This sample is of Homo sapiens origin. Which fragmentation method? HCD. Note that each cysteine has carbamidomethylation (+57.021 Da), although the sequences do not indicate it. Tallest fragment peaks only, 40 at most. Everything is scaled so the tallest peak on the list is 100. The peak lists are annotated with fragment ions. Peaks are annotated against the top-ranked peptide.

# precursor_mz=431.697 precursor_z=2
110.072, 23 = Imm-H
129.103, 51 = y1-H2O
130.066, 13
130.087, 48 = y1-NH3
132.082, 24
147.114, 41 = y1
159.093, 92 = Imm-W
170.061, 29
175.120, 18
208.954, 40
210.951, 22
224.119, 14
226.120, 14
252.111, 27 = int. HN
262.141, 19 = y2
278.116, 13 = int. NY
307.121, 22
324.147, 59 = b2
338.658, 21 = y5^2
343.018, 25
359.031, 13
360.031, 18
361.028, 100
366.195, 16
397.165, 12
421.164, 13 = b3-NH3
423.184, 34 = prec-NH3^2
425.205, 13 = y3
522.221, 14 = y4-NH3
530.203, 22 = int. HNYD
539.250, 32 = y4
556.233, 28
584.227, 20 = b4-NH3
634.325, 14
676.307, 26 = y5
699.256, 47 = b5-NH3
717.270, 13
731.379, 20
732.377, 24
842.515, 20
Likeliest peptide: WHNYDK
Assignment confidence: confident
Alternative assignments: none close
Modifications: none | Chemical formula: C40H51N11O11 | Bonds covered: 5 of 5 | Protein: Creatine kinase S-type, mitochondrial (CKMT2, P17540) | Position in protein: 252-257 | Residues the ladder does not order: none